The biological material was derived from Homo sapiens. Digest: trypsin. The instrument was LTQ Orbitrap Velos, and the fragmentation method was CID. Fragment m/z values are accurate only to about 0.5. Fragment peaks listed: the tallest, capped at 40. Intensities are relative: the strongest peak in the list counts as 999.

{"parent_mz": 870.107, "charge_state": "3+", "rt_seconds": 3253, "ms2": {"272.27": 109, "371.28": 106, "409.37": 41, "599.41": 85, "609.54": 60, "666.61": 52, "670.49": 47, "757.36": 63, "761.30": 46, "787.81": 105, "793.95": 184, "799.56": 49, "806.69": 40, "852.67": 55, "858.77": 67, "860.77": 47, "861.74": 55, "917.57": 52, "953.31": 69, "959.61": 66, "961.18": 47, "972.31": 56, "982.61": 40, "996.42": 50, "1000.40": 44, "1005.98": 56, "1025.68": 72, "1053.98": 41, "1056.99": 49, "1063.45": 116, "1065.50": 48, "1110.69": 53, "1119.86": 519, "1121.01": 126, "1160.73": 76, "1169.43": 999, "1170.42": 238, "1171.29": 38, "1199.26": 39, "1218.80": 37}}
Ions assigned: 272.27 [y2 +PR]; 371.28 [y3 +V]; 599.41 [y5 +DL]; 670.49 [y6 +A]; 757.36 [y7 +S]; 959.61 [y9 +TT]; 972.31 [y19++]; 409.37 [b4]; 609.54 [b6 +EA]; 666.61 [b7 +G]; 860.77 [b9 +PP]; 1218.80 [b13]; 1063.45 [b22++]; 1119.86 [b23++ +L]; 1169.43 [b24++ +V]; 917.57 [b19-H2O++]; 961.18 [b20-H2O++]; 1110.69 [b23-H2O++]
Match: IVPVEAGPPETGATNSETTSADLVPR
Confidence: 0.90
Modifications: none
Elemental formula: C111H182N30O42
Intensity explained: 62%
Protein match: Zinc finger protein ZFAT (ZFAT, Q9P243)
Position in protein: 216-241
Neutral mass: 2607.299 Da
Order not fixed by the main ion series: I1-V4, E5-A6, E10-A13, T14-E17, P25-R26